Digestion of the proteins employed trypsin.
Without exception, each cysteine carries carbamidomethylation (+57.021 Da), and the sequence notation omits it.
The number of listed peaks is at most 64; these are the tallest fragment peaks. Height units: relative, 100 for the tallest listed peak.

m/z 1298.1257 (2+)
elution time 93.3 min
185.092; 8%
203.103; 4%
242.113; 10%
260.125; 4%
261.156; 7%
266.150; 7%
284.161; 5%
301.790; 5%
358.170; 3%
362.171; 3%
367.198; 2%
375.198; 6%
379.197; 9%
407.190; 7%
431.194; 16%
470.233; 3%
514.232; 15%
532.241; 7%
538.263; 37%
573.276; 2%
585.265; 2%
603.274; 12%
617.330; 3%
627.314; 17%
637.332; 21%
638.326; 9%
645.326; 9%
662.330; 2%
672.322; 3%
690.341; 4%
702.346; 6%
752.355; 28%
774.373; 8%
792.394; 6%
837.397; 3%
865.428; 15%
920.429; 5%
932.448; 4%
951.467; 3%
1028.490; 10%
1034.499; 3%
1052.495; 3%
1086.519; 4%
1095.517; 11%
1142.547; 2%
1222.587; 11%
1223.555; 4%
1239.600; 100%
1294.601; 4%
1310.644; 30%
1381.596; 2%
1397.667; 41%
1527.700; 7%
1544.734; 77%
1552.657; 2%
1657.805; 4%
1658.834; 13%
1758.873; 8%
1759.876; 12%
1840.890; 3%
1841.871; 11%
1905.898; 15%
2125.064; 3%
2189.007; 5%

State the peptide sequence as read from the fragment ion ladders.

The precursor is at m/z 1298.1257, its charge is 2+, and its neutral mass is 2594.237 Da.

The y series is read from the C-terminus and starts from water plus a proton (19.018):
y2 261.156: +242.138 = possibly E + L/I, or K + N (order not shown)
y3 375.198: +114.042 = N
y4 538.263: +163.065 = Y
y5 637.332: +99.069 = V
y6 752.355: +115.023 = D
y7 865.428: +113.073 = L/I
y8 1028.490: +163.062 = Y
y9 1142.547: +114.057 = N
y10 1239.600: +97.053 = P
y11 1310.644: +71.044 = A
y12 1397.667: +87.023 = S
y13 1544.734: +147.067 = F
y14 1657.805: +113.071 = L/I
y16 1905.898: +248.093 = possibly M(+15.99) + T (order not shown)
Whole peptide (MH+) minus the last y ion: 689.35 = a stretch that the mass alone does not identify

b series, N-terminal residue first, counted from a proton (1.007):
b2 203.103: +202.096 = possibly A + M, or T + T (order not shown)
b3 260.125: +57.022 = G
b4 407.190: +147.065 = F
b? 690.341: +283.151 = possibly P + W (order not shown)

The steps fix [202.096 Da]GF[283.151 Da][248.093 Da]LFSAPNYLDVYN[242.138 Da], where a mass stands for residues that they leave open. Any L could be I.

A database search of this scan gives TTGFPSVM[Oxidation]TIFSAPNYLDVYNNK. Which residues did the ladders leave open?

202.096: TT, 202.095 by calculation
283.151: PSV, 283.153 by calculation
248.093: M[Oxidation]T, 248.083 by calculation
242.138: NK, 242.138 by calculation
Its calculated mass is 2594.236 Da, and the precursor gives 2594.237.

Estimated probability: 0.99
Fragment ions:
185.092 b2-H2O
203.103 b2
242.113 b3-H2O
260.125 b3
261.156 y2
266.150 int. PSV-H2O
284.161 int. PSV
358.170 y3-NH3
362.171 int. M[Oxidation]TI
375.198 y3
379.197 a4
407.190 b4
431.194 int. PSVM[Oxidation]
532.241 int. PSVM[Oxidation]T
538.263 y4
573.276 b6-H2O
603.274 int. PNYLD
637.332 y5
645.326 int. PSVM[Oxidation]TI
672.322 b7-H2O
690.341 b7
702.346 int. PNYLDV
752.355 y6
837.397 b8
865.428 y7
920.429 b9-H2O
1028.490 y8
1086.519 y19-NH3++
1142.547 y9
1222.587 y10-NH3
1239.600 y10
1310.644 y11
1397.667 y12
1527.700 y13-NH3
1544.734 y13
1657.805 y14
1758.873 y15
1759.876 y15 13C
1905.898 y16
2125.064 y19-CH4SO